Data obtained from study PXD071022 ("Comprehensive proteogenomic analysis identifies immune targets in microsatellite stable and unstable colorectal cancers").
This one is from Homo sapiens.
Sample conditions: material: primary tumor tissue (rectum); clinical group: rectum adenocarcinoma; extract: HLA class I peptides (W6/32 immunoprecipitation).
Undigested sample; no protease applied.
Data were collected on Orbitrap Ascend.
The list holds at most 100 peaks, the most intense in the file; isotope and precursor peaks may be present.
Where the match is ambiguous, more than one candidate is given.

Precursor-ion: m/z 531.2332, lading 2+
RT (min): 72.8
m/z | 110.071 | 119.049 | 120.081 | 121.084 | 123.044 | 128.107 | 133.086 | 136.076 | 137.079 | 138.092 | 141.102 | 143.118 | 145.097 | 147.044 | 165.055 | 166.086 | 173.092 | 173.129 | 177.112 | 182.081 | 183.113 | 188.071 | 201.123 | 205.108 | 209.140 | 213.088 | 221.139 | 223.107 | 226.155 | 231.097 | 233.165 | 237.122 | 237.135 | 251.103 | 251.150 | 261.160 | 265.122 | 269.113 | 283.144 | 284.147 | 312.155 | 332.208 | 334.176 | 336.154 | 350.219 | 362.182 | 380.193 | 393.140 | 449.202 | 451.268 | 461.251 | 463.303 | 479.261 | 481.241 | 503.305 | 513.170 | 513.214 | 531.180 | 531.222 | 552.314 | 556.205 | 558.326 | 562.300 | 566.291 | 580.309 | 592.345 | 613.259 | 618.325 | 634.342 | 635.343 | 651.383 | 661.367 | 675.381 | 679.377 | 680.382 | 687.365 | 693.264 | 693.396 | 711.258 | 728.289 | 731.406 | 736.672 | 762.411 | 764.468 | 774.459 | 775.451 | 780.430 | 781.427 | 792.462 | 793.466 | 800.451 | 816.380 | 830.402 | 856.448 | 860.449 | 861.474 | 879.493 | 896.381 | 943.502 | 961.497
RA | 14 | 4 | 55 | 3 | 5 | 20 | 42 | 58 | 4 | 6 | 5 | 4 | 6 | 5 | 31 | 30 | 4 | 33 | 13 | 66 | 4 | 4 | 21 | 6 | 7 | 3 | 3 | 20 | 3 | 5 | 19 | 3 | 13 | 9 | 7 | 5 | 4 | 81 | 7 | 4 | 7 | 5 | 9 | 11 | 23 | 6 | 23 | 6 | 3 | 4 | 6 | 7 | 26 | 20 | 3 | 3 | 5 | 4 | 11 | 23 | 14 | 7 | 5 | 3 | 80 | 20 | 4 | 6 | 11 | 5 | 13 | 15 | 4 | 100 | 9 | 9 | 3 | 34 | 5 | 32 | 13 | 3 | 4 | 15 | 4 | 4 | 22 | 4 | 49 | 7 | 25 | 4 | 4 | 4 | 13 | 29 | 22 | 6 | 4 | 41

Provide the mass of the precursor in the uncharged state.
Applying (m/z − 1.00728) × 2 yields 1060.452 Da.

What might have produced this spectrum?
TAYYNDPAF (secure)

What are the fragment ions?
120.081 imm(F), 121.084 imm(F) M+1, 136.076 imm(Y), 137.079 imm(Y) M+1, 145.097 a2, 166.086 y1, 173.092 b2, 237.122 y2, 334.176 y3, 336.154 b3, 449.202 y4, 613.259 b5, 711.258 b6-NH3, 728.289 b6, 896.381 b8
Probable co-eluting peptide: VTELHVISY (2+, m/z 530.79): 182.081 y1, 201.123 b2, 269.113 y2, 580.309 b5, 618.325 y5, 679.377 b6, 731.406 y6, 792.462 b7, 860.449 y7, 879.493 b8, 961.497 y8